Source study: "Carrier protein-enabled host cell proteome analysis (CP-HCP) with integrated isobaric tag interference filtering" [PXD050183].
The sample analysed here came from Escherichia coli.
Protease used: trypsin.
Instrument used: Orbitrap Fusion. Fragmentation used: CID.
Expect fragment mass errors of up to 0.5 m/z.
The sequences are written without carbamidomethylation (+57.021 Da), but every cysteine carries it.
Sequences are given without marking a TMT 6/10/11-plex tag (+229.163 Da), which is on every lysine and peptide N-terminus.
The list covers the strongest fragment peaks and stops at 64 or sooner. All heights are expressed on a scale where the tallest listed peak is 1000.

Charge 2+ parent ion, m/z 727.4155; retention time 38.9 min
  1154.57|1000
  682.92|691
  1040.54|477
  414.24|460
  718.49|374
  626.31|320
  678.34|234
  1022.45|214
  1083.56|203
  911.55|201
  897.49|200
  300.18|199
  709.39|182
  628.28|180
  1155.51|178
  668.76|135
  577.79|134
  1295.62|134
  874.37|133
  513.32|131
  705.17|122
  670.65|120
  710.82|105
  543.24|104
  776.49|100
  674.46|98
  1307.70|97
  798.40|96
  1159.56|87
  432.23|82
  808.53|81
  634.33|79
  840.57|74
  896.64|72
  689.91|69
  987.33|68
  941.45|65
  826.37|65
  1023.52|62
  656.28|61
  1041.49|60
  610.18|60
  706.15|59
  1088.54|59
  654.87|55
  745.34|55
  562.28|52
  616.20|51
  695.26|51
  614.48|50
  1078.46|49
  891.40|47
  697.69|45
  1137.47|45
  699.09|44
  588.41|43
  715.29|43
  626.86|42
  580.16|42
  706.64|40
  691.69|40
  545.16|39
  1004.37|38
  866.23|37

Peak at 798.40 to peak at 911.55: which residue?
Observed 113.15, residue mass 113.08, matched to leucine or isoleucine (L/I).

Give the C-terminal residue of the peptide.
Alanine, i.e. A.

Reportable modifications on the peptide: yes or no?
No, nothing to report.

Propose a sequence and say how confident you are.
1) AIQQQIENPLA (firm, 99%)

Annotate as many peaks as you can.
y3 300.18; y5 543.24; y6 656.28; y9 1040.54; b5 798.40; b6 911.55; b8 1154.57; y4 or b2 414.24; y9-H2O or b7-H2O 1022.45; precursor-H2O(2+) 718.49; y9 13C 1041.49; b8 13C 1155.51

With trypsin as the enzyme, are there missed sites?
None.

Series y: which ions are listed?
y3, y5, y6 and y9.

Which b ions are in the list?
b5, b6 and b8.